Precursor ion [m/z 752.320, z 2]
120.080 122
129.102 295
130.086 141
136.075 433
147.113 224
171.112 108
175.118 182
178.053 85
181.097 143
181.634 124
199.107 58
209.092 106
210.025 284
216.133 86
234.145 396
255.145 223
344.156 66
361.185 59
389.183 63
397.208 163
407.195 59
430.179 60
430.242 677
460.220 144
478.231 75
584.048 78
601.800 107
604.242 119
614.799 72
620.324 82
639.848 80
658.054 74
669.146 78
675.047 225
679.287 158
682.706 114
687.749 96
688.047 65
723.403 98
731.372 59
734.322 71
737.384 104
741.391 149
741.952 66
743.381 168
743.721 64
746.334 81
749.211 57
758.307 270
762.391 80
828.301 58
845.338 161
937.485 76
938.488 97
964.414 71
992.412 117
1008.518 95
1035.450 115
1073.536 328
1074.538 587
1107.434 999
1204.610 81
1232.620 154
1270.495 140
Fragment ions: 1107.434 = b9, 136.075 = imm. Y, 234.145 = y2, 129.102 = y1-18, 758.307 = b6, 147.113 = y1, 397.208 = y3, 845.338 = b7, 130.086 = y1-17, 1270.495 = b10, 120.080 = imm. F, 992.412 = b8, 216.133 = y2-18, 746.334 = y6, 964.414 = a8
Candidates, best first:
- [Formyl]-SQNREDSFDYSK (0.70)
- S[Formyl]QNREDSFDYSK (0.10)
- none of these (0.20)
The site of the modification is ambiguous.
From protein: Tight junction protein 2 (Tjp2, Q9Z0U1); Location: 982-993; Taxon: Mus musculus; Measured neutral mass: 1502.625 Da

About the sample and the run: Sample source (organism): Mus musculus. Protein digestion was performed with trypsin. Acquisition details: instrument Orbitrap Eclipse, fragmentation HCD.